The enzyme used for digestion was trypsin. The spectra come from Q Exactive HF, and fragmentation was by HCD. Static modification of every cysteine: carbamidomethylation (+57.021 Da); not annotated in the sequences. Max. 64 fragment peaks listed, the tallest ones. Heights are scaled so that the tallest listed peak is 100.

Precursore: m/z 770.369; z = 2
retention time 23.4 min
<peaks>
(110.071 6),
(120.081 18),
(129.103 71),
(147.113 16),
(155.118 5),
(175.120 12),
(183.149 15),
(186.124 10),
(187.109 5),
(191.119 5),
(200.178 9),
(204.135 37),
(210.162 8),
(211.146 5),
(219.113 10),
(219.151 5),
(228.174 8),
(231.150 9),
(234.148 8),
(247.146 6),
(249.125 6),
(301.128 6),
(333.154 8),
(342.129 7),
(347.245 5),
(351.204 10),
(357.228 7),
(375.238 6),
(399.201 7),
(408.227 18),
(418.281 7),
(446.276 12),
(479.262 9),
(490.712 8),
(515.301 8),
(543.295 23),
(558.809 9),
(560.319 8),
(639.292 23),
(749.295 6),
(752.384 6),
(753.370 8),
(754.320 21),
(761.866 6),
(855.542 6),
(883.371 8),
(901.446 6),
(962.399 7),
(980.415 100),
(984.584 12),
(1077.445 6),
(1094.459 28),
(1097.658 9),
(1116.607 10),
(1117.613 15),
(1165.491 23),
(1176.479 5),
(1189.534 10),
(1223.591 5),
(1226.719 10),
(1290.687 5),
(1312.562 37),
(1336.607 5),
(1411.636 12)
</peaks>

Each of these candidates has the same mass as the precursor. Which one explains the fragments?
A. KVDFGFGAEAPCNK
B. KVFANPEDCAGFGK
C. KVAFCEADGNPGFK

Choose B, KVFANPEDCAGFGK.

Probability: 0.99
Fragment annotation: 120.081 Imm-F, 129.103 y1-H2O, 147.113 y1, 186.124 y2-H2O, 187.109 y2-NH3, 191.119 internal FA-CO, 200.178 a2, 204.135 y2, 210.162 b2-H2O, 211.146 b2-NH3, 219.113 internal FA, 219.151 internal VF-CO, 228.174 b2, 247.146 internal VF, 333.154 internal FAN, 342.129 internal PED, 347.245 a3, 351.204 y3, 357.228 b3-H2O, 375.238 b3, 408.227 y4, 418.281 a4, 446.276 b4, 479.262 y5, 490.712 y9^2+, 543.295 b5-NH3, 560.319 b5, 639.292 y6, 754.320 y7, 883.371 y8, 901.446 b8, 962.399 y9-H2O, 980.415 y9, 1077.445 y10-NH3, 1094.459 y10, 1165.491 y11, 1189.534 b11, 1312.562 y12, 1336.607 b12, 1411.636 y13